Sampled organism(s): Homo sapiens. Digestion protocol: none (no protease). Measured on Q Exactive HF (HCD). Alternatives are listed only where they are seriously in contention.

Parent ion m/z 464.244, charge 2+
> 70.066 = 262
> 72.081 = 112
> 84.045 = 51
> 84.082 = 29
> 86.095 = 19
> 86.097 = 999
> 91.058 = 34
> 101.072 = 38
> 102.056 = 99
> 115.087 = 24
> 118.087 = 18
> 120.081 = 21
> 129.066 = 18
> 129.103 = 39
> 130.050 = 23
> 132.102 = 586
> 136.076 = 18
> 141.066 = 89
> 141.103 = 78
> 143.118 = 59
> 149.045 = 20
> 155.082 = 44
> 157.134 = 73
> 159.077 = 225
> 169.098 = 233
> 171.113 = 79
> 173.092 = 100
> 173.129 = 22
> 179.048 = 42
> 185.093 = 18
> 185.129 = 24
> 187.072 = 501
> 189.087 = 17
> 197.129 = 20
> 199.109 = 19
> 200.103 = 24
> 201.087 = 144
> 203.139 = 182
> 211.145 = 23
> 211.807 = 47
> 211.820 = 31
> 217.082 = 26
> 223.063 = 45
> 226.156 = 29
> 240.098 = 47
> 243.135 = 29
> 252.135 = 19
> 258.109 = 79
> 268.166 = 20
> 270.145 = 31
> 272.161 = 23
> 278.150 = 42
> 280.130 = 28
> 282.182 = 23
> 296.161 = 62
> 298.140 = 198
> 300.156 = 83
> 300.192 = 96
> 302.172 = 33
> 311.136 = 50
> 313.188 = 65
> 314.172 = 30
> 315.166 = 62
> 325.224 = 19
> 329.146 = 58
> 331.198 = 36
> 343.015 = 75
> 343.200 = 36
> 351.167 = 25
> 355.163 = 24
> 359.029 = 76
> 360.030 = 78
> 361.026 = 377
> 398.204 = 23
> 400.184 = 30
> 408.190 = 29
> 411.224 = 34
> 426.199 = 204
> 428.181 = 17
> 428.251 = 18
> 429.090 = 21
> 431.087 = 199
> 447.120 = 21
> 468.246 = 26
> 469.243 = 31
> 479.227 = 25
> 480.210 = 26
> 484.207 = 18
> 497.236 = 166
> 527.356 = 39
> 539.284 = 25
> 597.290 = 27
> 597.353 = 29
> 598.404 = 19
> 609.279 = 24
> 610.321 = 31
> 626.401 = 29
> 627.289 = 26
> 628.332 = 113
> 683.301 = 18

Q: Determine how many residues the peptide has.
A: 9 residues in total.

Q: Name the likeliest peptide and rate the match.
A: GELPAEQAI (very high)

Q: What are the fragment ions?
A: 86.10 imm. L/I, 132.10 y1+, 187.07 b2+, 70.07 imm. P, 169.10 internal-PA, 159.08 a2+, 426.20 internal-PAEQ, 298.14 internal-PAE, 203.14 y2+, 497.24 internal-PAEQA, 201.09 internal-AE, 628.33 y6+, 173.09 internal-AE-CO, 102.06 imm. E, 300.16 b3+, 258.11 internal-EQ, 141.10 internal-PA-CO, 313.19 y3-H2O+, 329.15 internal-AEQ, 84.05 imm. E-H2O, 311.14 internal-AEQ-H2O, 240.10 internal-EQ-H2O, 101.07 imm. Q, 331.20 y3+, 411.22 internal-ELPA, 610.32 y6-H2O+, 400.18 internal-AEQA, 314.17 y3-NH3+, 243.14 internal-EL, 280.13 internal-PAE-H2O, 597.29 b6+, 468.25 b5+, 200.10 internal-QA, 185.13 y2-H2O+, 211.15 internal-LP, 272.16 a3+, 282.18 internal-LPA

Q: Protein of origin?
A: Ubiquitin carboxyl-terminal hydrolase 9X (USP9X, Q93008), residues 1481 to 1489 (shared; other genes: 1).